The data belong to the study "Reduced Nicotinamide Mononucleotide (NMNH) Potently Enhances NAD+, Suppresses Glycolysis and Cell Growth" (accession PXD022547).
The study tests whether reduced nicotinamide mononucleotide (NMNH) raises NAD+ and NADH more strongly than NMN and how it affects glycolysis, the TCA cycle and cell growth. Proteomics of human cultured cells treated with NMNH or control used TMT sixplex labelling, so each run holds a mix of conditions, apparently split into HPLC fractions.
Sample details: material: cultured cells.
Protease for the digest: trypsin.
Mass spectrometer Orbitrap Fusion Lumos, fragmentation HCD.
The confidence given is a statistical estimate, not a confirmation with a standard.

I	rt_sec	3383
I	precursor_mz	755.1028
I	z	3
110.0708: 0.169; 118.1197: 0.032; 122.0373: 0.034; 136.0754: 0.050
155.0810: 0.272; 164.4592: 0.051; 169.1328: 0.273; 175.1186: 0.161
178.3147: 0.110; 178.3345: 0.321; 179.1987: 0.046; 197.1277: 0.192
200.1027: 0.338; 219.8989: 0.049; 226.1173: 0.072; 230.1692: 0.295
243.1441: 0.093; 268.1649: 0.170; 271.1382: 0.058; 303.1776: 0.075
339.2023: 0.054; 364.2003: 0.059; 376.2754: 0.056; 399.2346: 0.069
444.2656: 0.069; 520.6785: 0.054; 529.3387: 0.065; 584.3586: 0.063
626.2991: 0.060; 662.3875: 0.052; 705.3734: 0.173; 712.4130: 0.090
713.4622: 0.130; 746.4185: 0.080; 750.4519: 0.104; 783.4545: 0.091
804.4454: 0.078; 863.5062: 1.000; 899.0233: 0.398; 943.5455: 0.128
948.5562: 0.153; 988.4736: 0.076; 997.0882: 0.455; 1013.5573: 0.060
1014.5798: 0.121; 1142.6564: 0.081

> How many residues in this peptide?
Residues: 20.

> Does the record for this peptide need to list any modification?
Yes, list a TMT 6/10/11-plex tag on K10.

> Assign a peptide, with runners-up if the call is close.
AGAAPVAPEK(+229.16)QATELALLQR
Reliability: confident, 99%

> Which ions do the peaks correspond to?
y13(2+)	863.5062
y16(2+)	997.0882
y14(2+)	899.0233
b3	200.1027
intact tag	230.1692
PV-28 internal	169.1328
PV internal	197.1277
APV internal	268.1649
y1	175.1186
y15(2+)	948.5562
y6	713.4622
y8	943.5455
y9	1014.5798
y11(2+)	750.4519
a4	243.1441
PEK(+229.16)QA internal	783.4545
y18(3+)	712.4130
y10	1142.6564
y2	303.1776
y3-17	399.2346
y4	529.3387
PEK(+229.16) internal	584.3586
b4	271.1382
AAPV internal	339.2023